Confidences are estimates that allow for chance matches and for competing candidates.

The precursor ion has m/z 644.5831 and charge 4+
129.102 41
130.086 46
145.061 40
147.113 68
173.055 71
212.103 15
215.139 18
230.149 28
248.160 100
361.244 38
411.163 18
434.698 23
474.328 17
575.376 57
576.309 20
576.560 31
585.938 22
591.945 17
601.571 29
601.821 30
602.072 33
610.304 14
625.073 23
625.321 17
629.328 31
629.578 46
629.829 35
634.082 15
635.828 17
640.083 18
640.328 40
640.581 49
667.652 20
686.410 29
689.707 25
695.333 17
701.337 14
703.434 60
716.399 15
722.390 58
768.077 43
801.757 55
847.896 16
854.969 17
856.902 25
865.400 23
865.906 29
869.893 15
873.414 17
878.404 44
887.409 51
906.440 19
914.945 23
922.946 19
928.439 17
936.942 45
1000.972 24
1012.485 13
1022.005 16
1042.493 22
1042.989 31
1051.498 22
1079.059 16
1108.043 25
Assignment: [Carbamyl]-ETHVRSDEFGRDLSTVQTLLTK (0.85)
Mods: carbamylation on the N-terminus
Monoisotopic mass: 2574.3038 Da
Cleavages seen: 11 of 21
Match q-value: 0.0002
Source protein: Spectrin alpha chain isoform X1 (LOC113494614, A0A7E5VKL6)
Residues: 1968-1989
Precursor neutral mass: 2574.303 Da
Residues whose order the peaks leave open: V4-D7, E8-T15
Assigned peaks:
129.102 41 y1-H2O
130.086 46 y1-NH3
145.061 40 a1
147.113 68 y1
173.055 71 b1
212.103 15 n/a
215.139 18 int TL
230.149 28 y2-H2O
248.160 100 y2
361.244 38 y3
411.163 18 b3
434.698 23 b7(2+)
474.328 17 y4
575.376 57 y5
576.309 20 y20(4+)
576.560 31 y20(4+) iso1
585.938 22 n/a
591.945 17 b15(3+)
601.571 29 y21(4+)
601.821 30 y21(4+) iso1
602.072 33 y21(4+) iso2
610.304 14 n/a
625.073 23 n/a
625.321 17 n/a
629.328 31 n/a
629.578 46 n/a
629.829 35 n/a
634.082 15 n/a
635.828 17 n/a
640.083 18 prec-H2O(4+)
640.328 40 prec-NH3(4+)
640.581 49 prec-NH3(4+) iso1
667.652 20 b17(3+)
686.410 29 y6-NH3
689.707 25 n/a
695.333 17 n/a
701.337 14 b18(3+)
703.434 60 y6
716.399 15 n/a
722.390 58 y19(3+)
768.077 43 y20(3+)
801.757 55 y21(3+)
847.896 16 n/a
854.969 17 n/a
856.902 25 n/a
865.400 23 n/a
865.906 29 n/a
869.893 15 n/a
873.414 17 n/a
878.404 44 b15-H2O(2+)
887.409 51 b15(2+)
906.440 19 n/a
914.945 23 n/a
922.946 19 n/a
928.439 17 b16-NH3(2+)
936.942 45 b16(2+)
1000.972 24 b17(2+)
1012.485 13 n/a
1022.005 16 n/a
1042.493 22 b18-H2O(2+)
1042.989 31 b18-NH3(2+)
1051.498 22 b18(2+)
1079.059 16 n/a
1108.043 25 b19(2+)

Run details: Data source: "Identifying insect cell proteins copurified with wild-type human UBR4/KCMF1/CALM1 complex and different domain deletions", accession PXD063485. The biological source of the sample is Trichoplusia ni. Experimental condition: strain: High Five cells; material: purified recombinant human UBR4/KCMF1/CALM1 complex with copurified insect proteins; extract: HisTrap affinity and size-exclusion purification. Digested with trypsin. Mass spectrometer Orbitrap Exploris 480, fragmentation HCD.